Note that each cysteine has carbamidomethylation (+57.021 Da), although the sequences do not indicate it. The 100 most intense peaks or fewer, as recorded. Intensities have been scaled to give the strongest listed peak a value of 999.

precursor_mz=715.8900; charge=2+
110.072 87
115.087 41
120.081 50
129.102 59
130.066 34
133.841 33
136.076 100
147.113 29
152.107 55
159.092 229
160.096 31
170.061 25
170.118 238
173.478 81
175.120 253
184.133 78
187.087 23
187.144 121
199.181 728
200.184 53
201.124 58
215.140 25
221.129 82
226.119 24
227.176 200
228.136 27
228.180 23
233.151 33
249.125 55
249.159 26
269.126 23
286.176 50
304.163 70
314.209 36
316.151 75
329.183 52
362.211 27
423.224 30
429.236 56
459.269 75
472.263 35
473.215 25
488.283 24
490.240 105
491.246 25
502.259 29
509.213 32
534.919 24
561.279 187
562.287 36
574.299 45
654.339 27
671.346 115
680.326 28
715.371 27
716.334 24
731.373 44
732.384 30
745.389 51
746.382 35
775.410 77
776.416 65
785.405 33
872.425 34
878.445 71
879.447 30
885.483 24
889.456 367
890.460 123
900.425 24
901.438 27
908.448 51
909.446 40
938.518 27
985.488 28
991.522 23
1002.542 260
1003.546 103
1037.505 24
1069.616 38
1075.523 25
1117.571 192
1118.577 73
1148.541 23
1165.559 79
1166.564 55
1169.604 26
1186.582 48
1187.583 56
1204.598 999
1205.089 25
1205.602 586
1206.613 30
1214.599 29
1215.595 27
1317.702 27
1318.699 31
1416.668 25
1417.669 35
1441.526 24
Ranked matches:
1) LISDINK[hydroxyisobutyryl]AWER (0.90)
PTMs: hydroxyisobutyrylation on K7
Precursor error: +6.2 ppm
Matched intensity: 65%
Bonds covered: 9 of 10
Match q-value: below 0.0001
Order not shown by the fragments: none
What each peak is:
159.092 imm W
160.096 imm W+i
175.120 y(1)
199.181 a(2)
200.184 a(2)+i
201.124 internal-IS
227.176 b(2)
228.136 internal-IN
228.180 b(2)+i
286.176 internal-K[hydroxyisobutyryl]A
304.163 y(2)
314.209 b(3)
316.151 internal-ISD
329.183 internal-NK[hydroxyisobutyryl]
429.236 b(4)
473.215 y(3)-17
490.240 y(3)
491.246 y(3)+i
561.279 y(4)
562.287 y(4)+i
775.410 y(5)
776.416 y(5)+i
872.425 y(6)-17
889.456 y(6)
890.460 y(6)+i
1002.542 y(7)
1003.546 y(7)+i
1117.571 y(8)
1118.577 y(8)+i
1186.582 y(9)-18
1187.583 y(9)-17
1204.598 y(9)
1205.602 y(9)+i
1206.613 y(9)+2i

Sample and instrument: The sample is from Mus musculus. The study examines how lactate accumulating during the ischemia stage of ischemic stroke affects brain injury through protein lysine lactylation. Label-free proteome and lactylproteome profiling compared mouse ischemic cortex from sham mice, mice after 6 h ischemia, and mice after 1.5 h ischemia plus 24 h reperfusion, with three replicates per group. Proteins were cut into peptides with trypsin. Measured on Q Exactive Plus (HCD).